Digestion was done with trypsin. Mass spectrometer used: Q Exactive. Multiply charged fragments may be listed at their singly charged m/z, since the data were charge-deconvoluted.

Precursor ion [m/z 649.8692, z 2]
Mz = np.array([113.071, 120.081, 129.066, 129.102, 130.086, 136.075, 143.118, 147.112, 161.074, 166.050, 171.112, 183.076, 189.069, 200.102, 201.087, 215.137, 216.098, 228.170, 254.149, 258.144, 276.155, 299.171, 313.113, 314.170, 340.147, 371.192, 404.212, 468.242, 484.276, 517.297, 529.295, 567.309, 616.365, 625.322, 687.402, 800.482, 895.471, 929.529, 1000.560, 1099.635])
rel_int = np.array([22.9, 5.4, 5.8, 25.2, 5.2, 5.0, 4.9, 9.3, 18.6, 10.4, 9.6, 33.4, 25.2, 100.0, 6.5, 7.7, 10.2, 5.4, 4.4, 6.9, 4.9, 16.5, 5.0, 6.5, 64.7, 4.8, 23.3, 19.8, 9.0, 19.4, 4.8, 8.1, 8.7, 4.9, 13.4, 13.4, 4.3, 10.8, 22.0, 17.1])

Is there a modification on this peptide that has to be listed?
No modifications to list.

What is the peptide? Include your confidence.
AQVAELAVLGAEK, probability 99%

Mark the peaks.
[(200.102, "b2"), (183.076, "b2-NH3"), (129.102, "y1-H2O"), (404.212, "y4"), (1000.560, "y10"), (517.297, "y5"), (1099.635, "y11"), (299.171, "b3"), (687.402, "y7"), (800.482, "y8"), (929.529, "y9"), (171.112, "int VA"), (147.112, "y1"), (616.365, "y6"), (258.144, "y2-H2O"), (201.087, "int AE"), (314.170, "int AEL"), (129.066, "int GA"), (130.086, "y1-NH3"), (143.118, "int VA-CO"), (276.155, "y2"), (371.192, "int LGAE")]

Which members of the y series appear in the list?
y1, y2, y4, y5, y6, y7, y8, y9, y10 and y11.

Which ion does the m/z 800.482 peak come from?
m/z 800.482 corresponds to y8, i.e. the last 8 residues (LAVLGAEK), charge 1+.